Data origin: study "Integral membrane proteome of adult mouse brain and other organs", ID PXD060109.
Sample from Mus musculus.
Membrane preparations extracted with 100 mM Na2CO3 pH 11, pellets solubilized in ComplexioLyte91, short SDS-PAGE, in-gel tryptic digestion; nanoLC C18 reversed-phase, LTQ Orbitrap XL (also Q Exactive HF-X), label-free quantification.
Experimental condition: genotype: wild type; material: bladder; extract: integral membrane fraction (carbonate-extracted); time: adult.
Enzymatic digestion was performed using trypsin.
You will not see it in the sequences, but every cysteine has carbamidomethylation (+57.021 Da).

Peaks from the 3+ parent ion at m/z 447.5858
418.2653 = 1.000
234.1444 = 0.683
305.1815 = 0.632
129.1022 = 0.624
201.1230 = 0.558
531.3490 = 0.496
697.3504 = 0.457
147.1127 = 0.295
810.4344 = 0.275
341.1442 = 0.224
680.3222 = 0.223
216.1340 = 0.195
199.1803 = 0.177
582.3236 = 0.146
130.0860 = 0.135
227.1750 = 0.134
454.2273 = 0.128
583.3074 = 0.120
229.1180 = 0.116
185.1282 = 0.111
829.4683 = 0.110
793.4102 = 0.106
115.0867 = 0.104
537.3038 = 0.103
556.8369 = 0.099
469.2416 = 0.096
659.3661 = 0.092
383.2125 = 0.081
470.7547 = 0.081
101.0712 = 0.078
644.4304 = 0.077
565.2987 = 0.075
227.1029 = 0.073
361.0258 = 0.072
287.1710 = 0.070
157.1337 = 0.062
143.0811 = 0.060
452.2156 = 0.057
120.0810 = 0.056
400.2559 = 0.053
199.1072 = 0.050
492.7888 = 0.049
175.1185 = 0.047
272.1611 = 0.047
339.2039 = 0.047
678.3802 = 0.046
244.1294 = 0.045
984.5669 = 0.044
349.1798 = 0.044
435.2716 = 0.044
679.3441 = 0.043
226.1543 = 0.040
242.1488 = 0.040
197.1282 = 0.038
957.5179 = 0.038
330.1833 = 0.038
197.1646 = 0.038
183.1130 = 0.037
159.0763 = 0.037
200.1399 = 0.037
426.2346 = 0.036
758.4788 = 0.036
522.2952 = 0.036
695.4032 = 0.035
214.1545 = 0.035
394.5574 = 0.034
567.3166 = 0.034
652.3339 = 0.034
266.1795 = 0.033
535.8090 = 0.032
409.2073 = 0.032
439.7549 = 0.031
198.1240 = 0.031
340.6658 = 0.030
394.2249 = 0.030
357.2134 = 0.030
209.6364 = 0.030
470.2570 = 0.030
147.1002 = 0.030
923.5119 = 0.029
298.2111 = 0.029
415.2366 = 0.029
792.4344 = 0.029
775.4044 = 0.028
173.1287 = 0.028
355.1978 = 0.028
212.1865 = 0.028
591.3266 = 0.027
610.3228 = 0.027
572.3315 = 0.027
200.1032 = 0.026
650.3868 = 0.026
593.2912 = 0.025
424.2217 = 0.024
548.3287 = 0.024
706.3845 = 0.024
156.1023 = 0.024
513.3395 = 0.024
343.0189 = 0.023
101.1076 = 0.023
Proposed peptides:
#1 AAQLQGLSHFLR, 0.90
Chemical formula: C60H97N19O16
Monoisotopic mass: 1339.7361 Da
Mass error: -0.4 ppm
Cleavages seen: 8 of 11
Species: Mus musculus
Order taken from the database: G6-L7, F10-L11
Identified fragments: 101.0712 (immonium Q), 115.0867 (a2), 120.0810 (immonium F), 143.0811 (b2), 175.1185 (y1), 330.1833 (y5++), 415.2366 (y7++), 435.2716 (y3), 470.2570 (y8-H2O++), 470.7547 (y8-NH3++), 535.8090 (y9++), 572.3315 (y4), 591.3266 (y10-NH3++), 659.3661 (y5), 829.4683 (y7), 957.5179 (y8)